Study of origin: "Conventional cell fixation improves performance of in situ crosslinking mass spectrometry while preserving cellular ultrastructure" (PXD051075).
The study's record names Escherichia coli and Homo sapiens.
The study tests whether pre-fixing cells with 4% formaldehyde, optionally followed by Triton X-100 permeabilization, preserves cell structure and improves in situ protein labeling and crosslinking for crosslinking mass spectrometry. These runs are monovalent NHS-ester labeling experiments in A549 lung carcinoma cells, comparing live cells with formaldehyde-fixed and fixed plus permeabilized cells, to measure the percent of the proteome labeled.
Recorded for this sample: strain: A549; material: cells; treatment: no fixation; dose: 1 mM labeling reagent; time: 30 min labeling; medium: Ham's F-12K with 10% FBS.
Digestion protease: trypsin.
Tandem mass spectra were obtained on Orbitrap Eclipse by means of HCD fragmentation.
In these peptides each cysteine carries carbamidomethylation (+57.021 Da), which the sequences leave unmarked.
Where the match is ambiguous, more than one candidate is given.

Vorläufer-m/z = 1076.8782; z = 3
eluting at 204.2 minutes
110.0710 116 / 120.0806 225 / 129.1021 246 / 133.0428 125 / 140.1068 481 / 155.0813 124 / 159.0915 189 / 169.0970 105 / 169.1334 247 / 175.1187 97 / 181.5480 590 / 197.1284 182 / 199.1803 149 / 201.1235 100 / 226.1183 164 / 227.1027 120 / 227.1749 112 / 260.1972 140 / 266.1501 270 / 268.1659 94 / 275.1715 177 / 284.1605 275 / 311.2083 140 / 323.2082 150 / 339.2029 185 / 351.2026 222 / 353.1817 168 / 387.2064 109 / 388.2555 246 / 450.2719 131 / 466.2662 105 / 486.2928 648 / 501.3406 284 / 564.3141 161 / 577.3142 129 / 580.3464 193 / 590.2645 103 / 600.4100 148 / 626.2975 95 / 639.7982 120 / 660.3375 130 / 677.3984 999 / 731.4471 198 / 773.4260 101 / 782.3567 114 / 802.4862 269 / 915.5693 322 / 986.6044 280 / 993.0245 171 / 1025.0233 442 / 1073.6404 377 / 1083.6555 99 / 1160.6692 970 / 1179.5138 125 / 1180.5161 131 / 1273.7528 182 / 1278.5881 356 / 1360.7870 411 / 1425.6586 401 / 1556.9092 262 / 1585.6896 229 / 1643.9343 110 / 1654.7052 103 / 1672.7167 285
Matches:
1. ILCQDNPSHNVFCSPVSISSALAMVLLGAK (99%)
Share of listed intensity explained: 56%
Neutral mass: 3227.613 Da
Residues the ladder does not order: Q4-N10, P15-V16, G28-K30
Peaks accounted for: imm. H 110.0710, imm. F 120.0806, y1-H2O 129.1021, imm. C(cam) 133.0428, internal PV-CO 169.1334, internal PV 197.1284, a2 199.1803, y2-NH3 201.1235, b2 227.1749, internal SPV-H2O 266.1501, y3 275.1715, internal SPV 284.1605, b3 387.2064, y4 388.2555, y5 501.3406, b10²⁺ 590.2645, y6 600.4100, b11²⁺ 639.7982, y7 731.4471, y8 802.4862, y9 915.5693, y10 986.6044, y11 1073.6404, y12 1160.6692, b10 1179.5138, b10 M+1 1180.5161, y13 1273.7528, b11 1278.5881, y14 1360.7870, b12 1425.6586, y16 1556.9092, b13 1585.6896, y17 1643.9343, b14-H2O 1654.7052, b14 1672.7167